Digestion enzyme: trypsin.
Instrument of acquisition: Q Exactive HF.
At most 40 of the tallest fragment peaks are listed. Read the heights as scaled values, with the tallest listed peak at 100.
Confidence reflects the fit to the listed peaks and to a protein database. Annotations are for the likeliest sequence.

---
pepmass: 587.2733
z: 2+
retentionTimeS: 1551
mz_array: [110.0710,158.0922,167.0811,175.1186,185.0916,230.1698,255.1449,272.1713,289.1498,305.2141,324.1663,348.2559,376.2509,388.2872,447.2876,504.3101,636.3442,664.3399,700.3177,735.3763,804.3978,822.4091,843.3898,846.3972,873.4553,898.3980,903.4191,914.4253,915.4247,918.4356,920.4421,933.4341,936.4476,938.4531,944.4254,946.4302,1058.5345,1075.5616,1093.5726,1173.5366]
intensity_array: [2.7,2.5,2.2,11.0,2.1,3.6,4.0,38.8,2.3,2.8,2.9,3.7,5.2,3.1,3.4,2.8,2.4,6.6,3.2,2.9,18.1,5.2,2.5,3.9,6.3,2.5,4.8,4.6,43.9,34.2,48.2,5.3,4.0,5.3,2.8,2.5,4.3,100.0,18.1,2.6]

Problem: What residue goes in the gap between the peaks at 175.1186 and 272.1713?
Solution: The match is proline (P): gap 97.0527, residue mass 97.0528.

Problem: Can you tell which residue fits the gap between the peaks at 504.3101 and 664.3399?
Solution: gap=160.0298; residue=cysteine (C) with carbamidomethylation; residue mass=160.0306

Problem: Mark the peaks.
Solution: [(272.1713, "y2"), (804.3978, "b6-H3PO4"), (175.1186, "y1"), (664.3399, "b4"), (376.2509, "b1"), (255.1449, "y2-NH3"), (348.2559, "a1"), (447.2876, "b2"), (700.3177, "y7-H3PO4"), (735.3763, "b5"), (504.3101, "b3"), (305.2141, "intact tag"), (1173.5366, "precursor"), (158.0922, "y1-NH3"), (636.3442, "a4")]

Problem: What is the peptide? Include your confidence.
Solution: (+304.21)-AAGC(+57.02)AS(+79.97)PR
How sure: 99%

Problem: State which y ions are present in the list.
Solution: y1 and y2.